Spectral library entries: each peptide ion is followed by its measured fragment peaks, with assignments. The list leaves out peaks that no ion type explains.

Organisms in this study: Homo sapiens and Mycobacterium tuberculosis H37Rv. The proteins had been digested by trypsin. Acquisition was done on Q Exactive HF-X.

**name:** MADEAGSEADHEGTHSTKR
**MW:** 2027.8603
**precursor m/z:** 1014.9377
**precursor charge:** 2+
m/z|intensidade|atribuição
175.120|0.525|y1
303.214|0.103|y2
316.115|0.174|internal ADE
318.112|0.158|b3
447.156|0.165|b4
491.295|0.169|y4
628.356|0.259|y5
729.400|0.183|y6
756.348|0.255|y14++
786.422|0.426|y7
791.866|0.305|y15++
847.384|0.210|y16-H2O++
856.391|0.670|y16++
904.902|0.101|y17-H2O++
913.906|0.317|y17++
915.468|0.275|y8
977.351|0.174|b10
1005.934|1.000|precursor-H2O++
1052.527|0.927|y9
1114.407|0.131|b11
1167.554|0.227|y10
1238.589|0.474|y11
1243.452|0.194|b12
1367.626|0.144|y12
1511.686|0.239|y14
1854.753|0.157|b18
Chance of being right: 0.99